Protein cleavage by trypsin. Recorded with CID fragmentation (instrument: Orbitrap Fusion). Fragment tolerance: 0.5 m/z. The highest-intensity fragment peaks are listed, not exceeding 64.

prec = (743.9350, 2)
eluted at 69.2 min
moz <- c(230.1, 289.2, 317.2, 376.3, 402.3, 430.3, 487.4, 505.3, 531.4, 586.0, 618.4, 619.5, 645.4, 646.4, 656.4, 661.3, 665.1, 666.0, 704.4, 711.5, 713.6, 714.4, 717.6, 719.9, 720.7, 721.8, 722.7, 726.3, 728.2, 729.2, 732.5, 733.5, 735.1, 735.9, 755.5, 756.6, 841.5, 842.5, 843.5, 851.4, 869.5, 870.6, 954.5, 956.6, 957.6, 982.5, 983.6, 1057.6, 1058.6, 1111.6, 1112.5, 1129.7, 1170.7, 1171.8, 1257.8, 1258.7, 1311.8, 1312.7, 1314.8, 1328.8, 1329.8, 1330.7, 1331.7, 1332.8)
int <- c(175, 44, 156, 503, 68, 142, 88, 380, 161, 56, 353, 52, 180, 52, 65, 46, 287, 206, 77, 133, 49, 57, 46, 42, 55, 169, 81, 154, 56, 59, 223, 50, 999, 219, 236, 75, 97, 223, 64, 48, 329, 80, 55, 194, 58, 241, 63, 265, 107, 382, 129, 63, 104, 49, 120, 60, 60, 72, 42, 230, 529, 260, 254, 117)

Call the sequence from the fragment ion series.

Given a precursor m/z of 743.9350 and a charge of 2+, the neutral mass equals 1485.855 Da.

y ions: C-terminus first, starting mass water plus a proton (19.018):
y1 376.3: +357.3 = K(+229.16)
y2 505.3: +129.0 = E
y3 618.4: +113.1 = L/I
y4 755.5: +137.1 = H
y5 842.5: +87.0 = S
y6 956.6: +114.1 = N
y7 1057.6: +101.0 = T
y8 1170.7: +113.1 = L/I
The gap from the last y ion to the whole peptide (MH+) is 316.2, which corresponds to S with the terminal +229.16

From a start of one proton (1.007), the b ions read from the N-terminal end:
b1 317.2: +316.2 = S with the terminal +229.16
b2 430.3: +113.1 = L/I
b3 531.4: +101.1 = T
b4 645.4: +114.0 = N
b5 732.5: +87.1 = S
b6 869.5: +137.0 = H
b7 982.5: +113.0 = L/I
b8 1111.6: +129.1 = E
What is left from the last b ion to MH+ less water: 357.3 = K(+229.16)

So the match is (tmt)-SLTNSHLEK(tmt), and its mass works out to 1485.856 Da. Caveat: nothing in these steps tells L from I.

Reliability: 99%
Fragment assignments: 735.1 prec-H2O^2; 376.3 y(1); 1111.6 b(8); 505.3 y(2); 618.4 y(3); 869.5 b(6); 1057.6 y(7); 982.5 b(7); 755.5 y(4); 842.5 y(5); 732.5 b(5); 956.6 y(6); 645.4 b(4); 531.4 b(3); 317.2 b(1); 430.3 b(2); 1112.5 b(8)+i; 1058.6 y(7)+i; 1170.7 y(8); 841.5 a(6); 487.4 y(2)-H2O; 870.6 b(6)+i; 704.4 a(5); 756.6 y(4)+i; 402.3 a(2); 843.5 y(5)+i; 983.6 b(7)+i; 957.6 y(6)+i; 714.4 b(5)-H2O; 586.0 y(8)^2; 954.5 a(7); 619.5 y(3)+i; 646.4 b(4)+i; 733.5 b(5)+i; 1171.8 y(8)+i; 851.4 b(6)-H2O; 289.2 a(1)